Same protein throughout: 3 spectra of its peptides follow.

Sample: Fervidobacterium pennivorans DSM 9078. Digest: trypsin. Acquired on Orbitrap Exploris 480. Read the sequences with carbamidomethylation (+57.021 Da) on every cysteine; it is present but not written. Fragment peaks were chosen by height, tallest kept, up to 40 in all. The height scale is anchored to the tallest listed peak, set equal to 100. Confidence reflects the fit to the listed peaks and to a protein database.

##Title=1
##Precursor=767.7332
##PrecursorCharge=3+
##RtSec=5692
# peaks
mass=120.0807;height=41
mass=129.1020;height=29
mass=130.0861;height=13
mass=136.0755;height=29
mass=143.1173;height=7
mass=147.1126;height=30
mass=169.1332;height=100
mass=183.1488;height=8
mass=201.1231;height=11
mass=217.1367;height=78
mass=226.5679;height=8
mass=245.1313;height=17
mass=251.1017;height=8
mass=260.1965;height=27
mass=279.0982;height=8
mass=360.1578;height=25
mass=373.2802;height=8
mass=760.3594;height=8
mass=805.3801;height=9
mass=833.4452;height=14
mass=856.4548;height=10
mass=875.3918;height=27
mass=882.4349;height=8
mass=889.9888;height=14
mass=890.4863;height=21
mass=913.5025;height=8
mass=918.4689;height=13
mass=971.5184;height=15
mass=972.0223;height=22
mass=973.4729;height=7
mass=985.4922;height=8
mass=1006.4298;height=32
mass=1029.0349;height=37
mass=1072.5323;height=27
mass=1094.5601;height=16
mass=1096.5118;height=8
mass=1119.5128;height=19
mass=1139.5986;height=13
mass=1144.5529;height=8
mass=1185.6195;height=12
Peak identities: {"y1 +K": 147.1126, "y2 +L": 260.1965, "y3 +I": 373.2802, "y7": 913.5025, "y9 +PE": 1139.5986, "y13^2": 833.4452, "y14^2 +L": 889.9888, "y15^2 +Y": 971.5184, "y16^2 +D": 1029.0349, "y17^2 +M": 1094.5601, "b2 +LM": 245.1313, "b3 +D": 360.1578, "y1-18": 129.1020, "y1-17": 130.0861, "b7-18": 875.3918, "a2": 217.1367, "DY-28 internal": 251.1017, "DY internal": 279.0982, "imm. F": 120.0807, "imm. Y": 136.0755, "y14^2+i": 890.4863, "y15^2+i": 972.0223}
Hits:
- LMDYLEQRLPEYETFILK (prob. 99%)
Looks chimeric with: MRESELEMLLSEYSSIMKK/3 at m/z 768.71, with y7 856.4548, b8 1006.4298, y9 1072.5323, b9 1119.5128, y10 1185.6195

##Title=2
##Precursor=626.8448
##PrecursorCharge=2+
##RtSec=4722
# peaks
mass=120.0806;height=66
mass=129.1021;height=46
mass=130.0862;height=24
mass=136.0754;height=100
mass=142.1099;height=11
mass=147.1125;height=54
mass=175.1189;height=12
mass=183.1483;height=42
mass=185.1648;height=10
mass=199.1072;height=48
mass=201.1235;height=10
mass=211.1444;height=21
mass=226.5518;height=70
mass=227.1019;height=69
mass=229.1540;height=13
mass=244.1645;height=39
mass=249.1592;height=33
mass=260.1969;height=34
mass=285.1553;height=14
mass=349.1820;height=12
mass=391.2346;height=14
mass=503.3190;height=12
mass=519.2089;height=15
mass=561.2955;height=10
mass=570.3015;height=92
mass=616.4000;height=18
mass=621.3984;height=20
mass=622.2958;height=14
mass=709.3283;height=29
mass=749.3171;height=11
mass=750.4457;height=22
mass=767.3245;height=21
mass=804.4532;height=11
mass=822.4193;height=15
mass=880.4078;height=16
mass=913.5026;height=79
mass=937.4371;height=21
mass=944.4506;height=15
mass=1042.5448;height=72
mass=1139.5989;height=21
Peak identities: {"y1 +K": 147.1125, "y2 +L": 260.1969, "y5 +TFI": 621.3984, "y6 +E": 750.4457, "y7 +Y": 913.5026, "y8 +E": 1042.5448, "y9 +P": 1139.5989, "y9^2": 570.3015, "b2 +LP": 211.1444, "b7": 880.4078, "y1-18": 129.1021, "y1-17": 130.0862, "y4-17": 503.3190, "y9-18^2": 561.2955, "a2": 183.1483, "PE-28 internal": 199.1072, "PE internal": 227.1019, "PEYE internal": 519.2089, "PEYETF internal": 767.3245, "imm. F": 120.0806, "imm. Y": 136.0754}
Hits:
- LPEYETFILK (prob. 99%)

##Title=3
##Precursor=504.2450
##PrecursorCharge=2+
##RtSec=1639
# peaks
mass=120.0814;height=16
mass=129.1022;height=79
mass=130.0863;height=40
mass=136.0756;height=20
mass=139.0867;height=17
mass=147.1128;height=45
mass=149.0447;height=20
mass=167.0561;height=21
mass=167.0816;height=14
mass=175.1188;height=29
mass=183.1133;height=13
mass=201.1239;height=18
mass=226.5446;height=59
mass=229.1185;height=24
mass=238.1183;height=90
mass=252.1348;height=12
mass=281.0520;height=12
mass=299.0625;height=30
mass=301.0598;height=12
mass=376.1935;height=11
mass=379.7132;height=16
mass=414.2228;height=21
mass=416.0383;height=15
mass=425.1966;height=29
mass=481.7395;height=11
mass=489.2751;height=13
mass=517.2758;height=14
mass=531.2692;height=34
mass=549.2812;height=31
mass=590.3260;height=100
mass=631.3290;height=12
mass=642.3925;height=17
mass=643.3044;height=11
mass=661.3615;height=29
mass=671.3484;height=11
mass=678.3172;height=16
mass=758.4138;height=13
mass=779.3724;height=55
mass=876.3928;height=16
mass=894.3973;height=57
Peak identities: {"y1 +R": 175.1188, "y4 +TCL": 549.2812, "y5 +E": 678.3172, "y6 +T": 779.3724, "y7 +D": 894.3973, "b2 +ID": 229.1185, "y4-18": 531.2692, "y7-18": 876.3928, "a2": 201.1239}
Hits:
- IDTETCLR (prob. 99%)

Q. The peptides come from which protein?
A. NADH:ubiquinone oxidoreductase 49 kD subunit 7 (Ferpe_2011, H9UEW5).

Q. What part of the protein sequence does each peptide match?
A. LMDYLEQRLPEYETFILK (171-188), LPEYETFILK (179-188), IDTETCLR (202-209).

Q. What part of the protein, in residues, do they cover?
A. Covered: 26 of 367 residues = 7%.